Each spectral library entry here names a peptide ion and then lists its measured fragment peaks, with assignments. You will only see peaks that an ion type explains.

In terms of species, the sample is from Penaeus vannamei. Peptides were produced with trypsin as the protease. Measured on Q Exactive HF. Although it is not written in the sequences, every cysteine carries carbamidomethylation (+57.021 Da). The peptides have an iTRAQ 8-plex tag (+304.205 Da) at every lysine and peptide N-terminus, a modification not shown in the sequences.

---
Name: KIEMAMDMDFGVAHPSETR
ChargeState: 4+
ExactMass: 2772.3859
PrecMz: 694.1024
peak_mz: [953.476, 939.475, 896.455, 837.427, 797.389, 726.351, 714.393, 589.293, 555.841, 550.775, 490.321, 425.797, 369.259, 363.679, 276.166, 209.104, 175.119, 110.071, 104.053]
ab: [11.1, 29.0, 7.7, 52.9, 23.8, 23.5, 36.0, 100.0, 8.8, 9.2, 18.8, 10.4, 20.4, 11.4, 29.5, 10.0, 30.7, 71.7, 10.0]
ann: ["y9+", "b11++", "y8+", "b9++", "y7+", "y6+", "b7++", "y5+", "b4++", "y10++", "b3++", "b2++", "b1++", "y6++", "y2+", "int AH", "y1+", "Imm-H", "Imm-M"]
Confidence: firm

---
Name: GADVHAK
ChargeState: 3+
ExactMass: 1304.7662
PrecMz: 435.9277
peak_mz: [659.413, 647.366, 619.370, 548.297, 522.354, 451.316, 433.267, 405.273, 392.715, 379.743, 330.210, 237.135, 209.139, 209.103, 110.072]
ab: [4.3, 28.6, 5.3, 82.1, 40.8, 30.0, 9.1, 3.8, 9.4, 8.5, 32.3, 11.4, 4.1, 6.4, 100.0]
ann: ["y3+", "b4+", "a4+", "b3+", "y2+", "y1+", "b2+", "a2+", "b5++", "y4++", "y3++", "int VH", "int VH-CO", "int HA", "Imm-H"]
Confidence: good

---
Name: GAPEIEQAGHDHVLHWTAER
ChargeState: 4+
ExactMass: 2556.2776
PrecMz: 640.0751
peak_mz: [913.468, 912.470, 820.392, 799.384, 772.445, 765.377, 729.349, 662.327, 659.363, 476.248, 433.268, 405.272, 362.231, 175.119, 110.071, 102.055, 101.071]
ab: [13.4, 13.2, 15.9, 18.3, 16.7, 12.9, 12.3, 31.6, 56.9, 17.5, 60.0, 16.1, 24.3, 41.6, 100.0, 16.8, 12.4]
ann: ["y7+ isotope", "y7+", "y14-NH3++", "y6+", "b5+", "b12-NH3++", "y12++", "y5+", "b4+", "y4+", "b2+", "a2+", "b1+", "y1+", "Imm-H", "Imm-E", "Imm-Q"]
Confidence: firm

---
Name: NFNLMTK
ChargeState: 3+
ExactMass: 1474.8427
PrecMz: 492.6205
peak_mz: [793.444, 683.405, 680.364, 665.391, 566.322, 552.363, 538.328, 451.314, 419.252, 104.053]
ab: [33.2, 24.5, 100.0, 12.8, 42.9, 83.5, 13.1, 97.1, 90.9, 36.1]
ann: ["b4+", "y3+", "b3+", "y3-H2O+", "b2+", "y2+", "a2+", "y1+", "b1+", "Imm-M"]
Confidence: firm

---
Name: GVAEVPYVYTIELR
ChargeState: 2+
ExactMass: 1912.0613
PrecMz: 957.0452
peak_mz: [1452.779, 1252.685, 1153.625, 760.449, 661.380, 532.337, 461.300, 433.307, 362.231, 288.202, 175.119, 136.076]
ab: [38.7, 27.1, 86.5, 64.5, 88.6, 41.4, 66.5, 47.6, 100.0, 55.8, 80.5, 41.6]
ann: ["y12+", "y10+", "y9+", "b5+", "b4+", "b3+", "b2+", "a2+", "b1+", "y2+", "y1+", "Imm-Y"]
Confidence: good